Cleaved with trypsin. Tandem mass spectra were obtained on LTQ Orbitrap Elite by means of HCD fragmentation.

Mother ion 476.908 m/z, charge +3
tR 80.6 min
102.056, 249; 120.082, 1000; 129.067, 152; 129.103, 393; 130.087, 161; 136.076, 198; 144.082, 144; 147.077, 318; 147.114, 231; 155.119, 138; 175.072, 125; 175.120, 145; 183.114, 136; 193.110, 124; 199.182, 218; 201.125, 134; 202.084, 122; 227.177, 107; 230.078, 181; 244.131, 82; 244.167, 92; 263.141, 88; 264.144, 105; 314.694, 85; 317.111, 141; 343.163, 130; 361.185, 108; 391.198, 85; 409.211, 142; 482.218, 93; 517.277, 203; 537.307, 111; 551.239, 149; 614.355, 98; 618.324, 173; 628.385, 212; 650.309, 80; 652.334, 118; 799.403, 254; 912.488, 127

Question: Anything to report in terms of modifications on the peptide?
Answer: No, nothing to report.

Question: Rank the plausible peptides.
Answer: SSNDLIFDKFDK
Estimated confidence: almost certain, 99%

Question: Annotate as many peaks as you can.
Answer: 120.082 = imm F, 129.103 = y1-H2O, 130.087 = y1-NH3, 147.077 = a2, 147.114 = y1, 175.072 = b2, 244.131 = y2-H2O, 317.111 = int(SND), 343.163 = int(NDL), 391.198 = y3-H2O, 409.211 = y3, 537.307 = y4, 652.334 = y5, 799.403 = y6, 912.488 = y7

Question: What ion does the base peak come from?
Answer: m/z 120.082 is assigned as imm F, that is, the immonium ion of phenylalanine.

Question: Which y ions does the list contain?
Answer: y1, y3, y4, y5, y6 and y7.

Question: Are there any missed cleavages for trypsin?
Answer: 1, C-terminal to K9.